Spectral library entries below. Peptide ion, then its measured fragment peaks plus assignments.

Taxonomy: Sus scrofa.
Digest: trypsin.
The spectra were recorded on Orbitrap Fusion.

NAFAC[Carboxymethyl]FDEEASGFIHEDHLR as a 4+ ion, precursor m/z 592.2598
158.092	27	a2
175.119	16	y1
186.087	16	b2
191.118	13	int. AF-CO
205.064	10	int. AC[Carboxymethyl]-CO
219.113	11	int. AF
233.059	7	int. AC[Carboxymethyl]
241.083	8	int. EE-H2O
245.077	17	int. DE
259.094	8	int. EE
263.103	9	int. FD
274.120	6	int. SGF-H2O
281.096	12	?
288.135	7	?
288.204	8	y2
292.130	10	int. SGF
316.131	6	b3-NH3
333.157	40	b3
335.172	9	y5++
355.071	18	?
363.168	7	int. ASGF
374.124	7	int. DEE
380.129	7	int. FAC[Carboxymethyl]
403.701	42	y6++
424.120	11	int. C[Carboxymethyl]FD
425.264	45	y3
460.244	18	y7++
520.191	7	?
533.779	12	y8++
537.218	6	a5
540.291	18	y4
548.187	7	b5-NH3
562.290	39	y9++
565.211	15	b5
596.800	7	y10-H2O++
605.806	67	y10++
632.317	10	y11-H2O++
641.325	70	y11++
669.336	47	y5
696.843	22	y12-H2O++
697.343	23	y12-H2O++ M+1
705.848	28	y12++
706.348	31	y12++ M+1
752.356	8	?
752.862	11	?
761.363	15	y13-H2O++
770.370	13	y13++
770.871	16	y13++ M+1
786.341	6	?
788.375	7	?
806.396	100	y6
818.879	7	y14-H2O++
827.309	10	b7
827.884	17	y14++
828.380	21	y14++ M+1
901.422	8	y15++
919.481	33	y7
939.335	5	b8-NH3
956.354	6	b8
982.428	10	?
1066.553	6	y8
1123.565	10	y9
1210.606	11	y10
1281.640	6	y11
Estimated confidence: 0.99

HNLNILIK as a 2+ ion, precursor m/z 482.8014
110.071	92	H immonium
120.081	18	?
129.102	45	y1-H2O
130.086	35	y1-NH3
136.076	19	?
143.118	5	?
147.113	52	y1
158.093	5	?
173.129	5	?
173.495	8	?
175.119	23	?
183.114	6	?
187.108	13	?
191.082	8	?
200.140	4	int. NL-CO
201.124	42	?
207.088	9	?
228.135	16	int. NL
232.141	5	?
235.083	6	b2-NH3
242.187	5	y2-H2O
252.110	28	b2
256.169	9	?
260.198	28	y2
280.130	10	?
288.204	5	?
322.156	5	?
341.219	11	int. LNI
342.179	7	int. NLN
347.186	8	b3-H2O
365.196	12	b3
373.283	11	y3
403.246	7	?
416.301	6	?
439.232	10	?
454.304	6	int. LNIL
455.264	14	int. NLNI
456.144	5	?
474.294	5	prec-NH3++
479.239	47	b4
488.261	5	?
504.277	5	?
547.300	5	?
551.325	5	?
552.318	18	?
564.329	15	a5
568.349	6	?
575.301	10	b5-NH3
592.323	100	b5
600.408	5	y5
616.309	22	?
632.377	20	?
660.380	5	?
665.403	7	?
677.411	12	a6
681.434	5	?
686.289	20	?
688.380	13	b6-NH3
705.408	52	b6
713.495	15	y6
745.462	8	?
818.493	8	b7
827.539	27	y7
838.506	6	?
Estimated confidence: 0.99

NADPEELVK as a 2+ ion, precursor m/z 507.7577
99.056	2	?
113.072	7	?
115.051	2	?
129.103	5	y1-H2O
130.087	6	y1-NH3
141.067	17	?
147.114	12	y1
158.093	49	a2
159.077	3	int. AD-CO
169.062	23	b2-NH3
185.093	1	int. DP-CO
186.089	42	b2
187.072	2	int. AD
197.057	2	?
199.109	2	int. PE-CO
213.088	1	int. DP
227.104	8	int. PE
239.068	3	?
242.079	9	?
243.136	1	int. EL
246.183	7	y2
259.094	1	int. EE
266.079	4	?
267.063	8	?
283.106	2	b3-H2O
284.090	10	b3-NH3
301.117	12	b3
342.132	3	int. DPE
356.148	20	int. PEE
357.709	27	y6++
359.268	10	y3
372.180	2	int. EEL
397.705	2	?
415.222	1	y7++
423.155	2	?
441.239	5	?
451.150	2	?
455.734	8	?
469.233	28	int. PEEL
470.303	2	y4-H2O
471.176	11	int. DPEE
488.312	12	y4
490.737	4	?
499.250	1	prec-NH3++
540.308	7	?
552.199	4	?
556.267	2	?
568.303	13	int. PEELV
580.194	3	?
584.261	15	?
599.345	2	y5-H2O
617.355	7	y5
655.308	2	?
665.288	3	?
678.387	2	?
683.328	6	?
696.397	3	y6-H2O
714.409	100	y6
773.456	1	?
811.419	2	y7-H2O
812.416	2	y7-NH3
829.435	30	y7
900.472	5	y8
910.456	14	?
Estimated confidence: 0.99

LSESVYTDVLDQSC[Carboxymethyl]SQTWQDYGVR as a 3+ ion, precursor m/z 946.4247
159.092	17	W immonium
173.495	22	?
175.120	26	y1
183.113	8	b2-H2O
201.124	12	b2
244.094	16	int. DQ
286.104	10	?
312.157	7	b3-H2O
316.151	10	int. ESV
331.210	41	y3
357.179	9	int. LDQ
380.147	10	int. YTD
385.174	17	?
399.191	16	b4-H2O
417.197	8	b4
423.205	7	?
470.267	8	?
480.247	11	?
488.276	11	a5
494.275	55	y4
498.258	21	b5-H2O
516.270	11	b5
548.240	15	?
553.272	7	?
609.303	61	y5
611.292	8	y10-H2O++
661.324	12	b6-H2O
707.332	9	?
720.335	7	y6-NH3
737.360	83	y6
762.374	8	b7-H2O
795.378	9	?
831.400	9	?
863.414	9	?
875.451	9	?
890.387	8	?
895.409	18	b8
905.454	9	?
908.477	8	?
910.488	9	?
910.824	25	?
922.394	9	y15++
923.440	99	y7
925.460	10	?
958.434	9	?
970.452	7	?
976.459	17	b9-H2O
994.476	16	b9
1007.468	10	y8-NH3
1024.490	100	y8
1058.004	10	?
1089.532	9	?
1135.513	17	y9-NH3
1152.550	26	y9
1153.539	22	?
1221.585	11	y10-H2O
1222.582	18	b11
1239.576	40	y10
1383.577	8	y11-NH3
1400.584	35	y11
1401.613	27	?
1487.624	29	y12
1726.854	9	?
1730.717	15	y14
Estimated confidence: 0.99